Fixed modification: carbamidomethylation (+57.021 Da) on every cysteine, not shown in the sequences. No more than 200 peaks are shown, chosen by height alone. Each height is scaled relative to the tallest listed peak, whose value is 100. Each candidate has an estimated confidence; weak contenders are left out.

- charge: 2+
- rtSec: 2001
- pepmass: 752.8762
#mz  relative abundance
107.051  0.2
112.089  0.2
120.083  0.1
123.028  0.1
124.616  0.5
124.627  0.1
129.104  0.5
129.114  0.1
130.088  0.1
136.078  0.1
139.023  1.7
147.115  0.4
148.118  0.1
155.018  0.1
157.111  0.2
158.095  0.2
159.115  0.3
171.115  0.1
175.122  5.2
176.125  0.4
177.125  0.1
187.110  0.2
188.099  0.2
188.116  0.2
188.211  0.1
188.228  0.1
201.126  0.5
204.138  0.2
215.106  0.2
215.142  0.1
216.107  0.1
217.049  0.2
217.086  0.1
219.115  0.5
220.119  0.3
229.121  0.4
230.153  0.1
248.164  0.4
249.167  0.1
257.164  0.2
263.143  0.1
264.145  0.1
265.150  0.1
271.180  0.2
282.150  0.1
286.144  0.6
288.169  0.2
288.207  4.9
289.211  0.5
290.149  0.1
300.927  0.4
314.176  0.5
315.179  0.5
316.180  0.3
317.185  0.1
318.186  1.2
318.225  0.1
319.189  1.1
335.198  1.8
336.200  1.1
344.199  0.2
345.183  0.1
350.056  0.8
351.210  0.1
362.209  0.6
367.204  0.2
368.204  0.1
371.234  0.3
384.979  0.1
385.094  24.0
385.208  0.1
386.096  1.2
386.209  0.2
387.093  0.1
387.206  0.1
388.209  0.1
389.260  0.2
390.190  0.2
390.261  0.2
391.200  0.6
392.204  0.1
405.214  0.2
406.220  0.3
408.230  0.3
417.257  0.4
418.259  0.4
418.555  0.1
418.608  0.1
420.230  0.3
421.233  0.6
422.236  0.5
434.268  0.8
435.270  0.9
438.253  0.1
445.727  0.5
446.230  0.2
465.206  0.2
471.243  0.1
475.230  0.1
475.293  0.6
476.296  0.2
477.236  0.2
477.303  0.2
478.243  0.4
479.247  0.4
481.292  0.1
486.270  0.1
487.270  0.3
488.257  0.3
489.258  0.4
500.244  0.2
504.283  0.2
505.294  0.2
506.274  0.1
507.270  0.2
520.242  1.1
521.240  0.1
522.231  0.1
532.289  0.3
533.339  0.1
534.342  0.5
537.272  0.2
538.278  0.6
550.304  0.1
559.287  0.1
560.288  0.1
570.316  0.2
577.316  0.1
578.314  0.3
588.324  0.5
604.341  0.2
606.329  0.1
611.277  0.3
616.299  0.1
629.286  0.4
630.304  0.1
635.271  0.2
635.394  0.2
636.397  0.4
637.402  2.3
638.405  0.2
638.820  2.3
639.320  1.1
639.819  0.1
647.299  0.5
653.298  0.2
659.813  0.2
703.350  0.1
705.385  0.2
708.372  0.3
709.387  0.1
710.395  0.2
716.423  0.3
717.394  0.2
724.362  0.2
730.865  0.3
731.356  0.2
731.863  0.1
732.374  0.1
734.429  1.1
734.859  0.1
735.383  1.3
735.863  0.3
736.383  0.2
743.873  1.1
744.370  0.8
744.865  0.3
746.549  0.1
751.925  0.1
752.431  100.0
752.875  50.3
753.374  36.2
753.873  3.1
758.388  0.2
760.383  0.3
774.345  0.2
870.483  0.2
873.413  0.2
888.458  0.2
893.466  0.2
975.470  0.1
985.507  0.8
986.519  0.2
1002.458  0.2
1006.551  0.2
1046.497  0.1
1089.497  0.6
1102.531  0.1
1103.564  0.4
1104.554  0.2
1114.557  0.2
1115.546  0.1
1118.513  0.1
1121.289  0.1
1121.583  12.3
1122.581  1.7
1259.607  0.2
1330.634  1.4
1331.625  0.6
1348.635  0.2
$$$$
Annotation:
112.089,R-NH3 immonium
129.114,R immonium
157.111,y1-H2O
158.095,y1-NH3
175.122,y1
176.125,y1 13C
201.126,a2
229.121,b2
286.144,b3
290.149,y2
391.200,y3
392.204,y3 13C
445.727,y7 2+
446.230,y7 2+ 13C
520.242,y4
521.240,y4 13C
630.304,y11-NH3 2+
635.271,y5
638.820,y11 2+
639.320,y11 2+ 13C
639.819,y11 2+ 13C2
743.873,precursor-H2O 2+
744.370,precursor-H2O 2+ 13C
744.865,precursor-H2O 2+ 13C2
752.875,precursor 2+
753.374,precursor 2+ 13C
753.873,precursor 2+ 13C2
774.345,y6-NH3
870.483,b8
873.413,y7-NH3
985.507,b9
986.519,b9 13C
1002.458,y8-NH3
1089.497,y9-NH3
1114.557,b10
1259.607,y11-NH3
1330.634,b12
1331.625,b12 13C
Possible peptides:
1. VEGISEVRDETDR - 99%
PTMs: none | Mass error: +14.2 ppm | Matched intensity: 37% | Backbone bonds with an ion: 8 of 12 | Source protein: DNA topoisomerase 4 subunit A (parC, A0A1D2L5Y2) | Position in protein: 284-296 | Species: Brochothrix thermosphacta | Precursor neutral mass: 1503.738 Da | Order not shown by the fragments: V1-E2, I4-E6, V7-R8

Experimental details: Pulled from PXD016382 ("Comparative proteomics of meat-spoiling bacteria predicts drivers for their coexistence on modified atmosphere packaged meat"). Sample conditions: material: bacterial cells; medium: meat simulation medium; time: exponential growth phase. Digestion: trypsin. Tandem mass spectra were obtained on Q Exactive HF-X by means of HCD fragmentation.